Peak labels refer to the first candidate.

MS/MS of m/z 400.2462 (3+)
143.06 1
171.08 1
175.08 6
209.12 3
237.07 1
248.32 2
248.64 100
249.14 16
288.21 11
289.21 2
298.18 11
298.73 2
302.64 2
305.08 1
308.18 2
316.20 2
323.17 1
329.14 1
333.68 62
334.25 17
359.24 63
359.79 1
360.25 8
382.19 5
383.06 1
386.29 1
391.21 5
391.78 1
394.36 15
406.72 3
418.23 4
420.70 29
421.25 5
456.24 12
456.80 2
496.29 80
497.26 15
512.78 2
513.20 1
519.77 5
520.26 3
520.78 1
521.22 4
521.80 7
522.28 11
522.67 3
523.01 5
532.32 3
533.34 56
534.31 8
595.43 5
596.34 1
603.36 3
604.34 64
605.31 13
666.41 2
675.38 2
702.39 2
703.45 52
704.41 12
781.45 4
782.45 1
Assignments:
  175.08 y_1
  288.21 y_2
  359.24 y_3
  496.29 y_4
  248.64 y_4++
  595.43 y_5
  298.18 y_5++
  666.41 y_6
  333.68 y_6++
  781.45 y_7
  391.21 y_7++
  418.23 b_1
  533.34 b_2
  604.34 b_3
  703.45 b_4
  420.70 b_5++
  456.24 b_6++
  382.19 y_7-H2O++
  394.36 precursor-H2O+++
  497.26 y_4 13C
  534.31 b_2 13C
  596.34 y_5 13C
  605.31 b_3 13C
  704.41 b_4 13C
  782.45 y_7 13C
Proposed peptide: [TMTpro]-LDAVHALR, near certain, 99%
Modifications: a TMTpro tag on the N-terminus | Formula: C47[13C]7H92N14[15N]2O14 | Theoretical neutral mass: 1197.7154 Da | Precursor mass error: +1.1 ppm | Explained intensity: 83% | Backbone bonds with an ion: 7 of 7 | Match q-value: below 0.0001 | Protein: Malto-oligosyltrehalose trehalohydrolase (KY5_6305c, A0A291QIP3) | Location: 243-250 | Taxon: Streptomyces formicae | Neutral mass: 1197.717 Da | Residues the ladder does not order: none

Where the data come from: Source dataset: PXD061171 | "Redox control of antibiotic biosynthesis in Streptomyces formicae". Sample origin: Streptomyces formicae. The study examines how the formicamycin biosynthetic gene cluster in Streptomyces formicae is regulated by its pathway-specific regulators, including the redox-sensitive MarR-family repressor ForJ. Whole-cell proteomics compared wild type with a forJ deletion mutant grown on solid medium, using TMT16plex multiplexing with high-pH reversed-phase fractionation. Recorded for this sample: material: whole-cell biomass; medium: SFM agar; time: 5 days growth. Protease for the digest: trypsin. MS instrument: Orbitrap Eclipse | fragmentation: CID. Fragment masses are of low resolution, good to about 0.5 m/z.